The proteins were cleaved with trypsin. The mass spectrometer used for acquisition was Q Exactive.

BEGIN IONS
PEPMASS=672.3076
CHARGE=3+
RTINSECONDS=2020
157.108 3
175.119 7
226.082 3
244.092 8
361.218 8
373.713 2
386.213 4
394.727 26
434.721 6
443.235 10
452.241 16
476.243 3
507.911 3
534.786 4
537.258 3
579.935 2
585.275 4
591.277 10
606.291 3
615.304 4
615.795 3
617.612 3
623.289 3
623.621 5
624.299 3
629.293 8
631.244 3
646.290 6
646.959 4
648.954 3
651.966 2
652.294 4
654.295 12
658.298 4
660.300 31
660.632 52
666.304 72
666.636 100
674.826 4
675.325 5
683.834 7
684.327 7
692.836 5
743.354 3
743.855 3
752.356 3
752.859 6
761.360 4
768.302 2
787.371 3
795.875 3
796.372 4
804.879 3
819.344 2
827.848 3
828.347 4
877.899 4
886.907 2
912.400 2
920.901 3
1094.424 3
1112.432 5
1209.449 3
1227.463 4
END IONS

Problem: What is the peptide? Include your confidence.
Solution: ENYSHHTQDDRRDVSR
Conf.: 0.99

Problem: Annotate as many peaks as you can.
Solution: precursor-NH3+++ at 666.636, precursor-H2O+++ at 666.304, y6++ at 394.727, y7++ at 452.241, y7-H2O++ at 443.235, y14+++ at 591.277, b2+ at 244.092, y3+ at 361.218, y15+++ at 629.293, y11-NH3++ at 684.327, y11-H2O++ at 683.834, y1+ at 175.119, y12-NH3++ at 752.859, y11++ at 692.836, b9+ at 1112.432, y6-NH3++ at 386.213, y14-NH3++ at 877.899, b10+ at 1227.463, y10-H2O++ at 615.304, y12++ at 761.360, b13++ M+1 at 828.347, y13-NH3++ at 796.372, y10++ at 624.299, y1-H2O+ at 157.108, y13++ at 804.879, b2-H2O+ at 226.082, y10-NH3++ at 615.795, y13-H2O++ at 795.875, y4+ at 476.243, b13++ at 827.848, b5+ at 631.244, y12-H2O++ at 752.356, b15++ at 920.901, b9-H2O+ at 1094.424, b10-H2O+ at 1209.449, b6+ at 768.302, b13-NH3++ at 819.344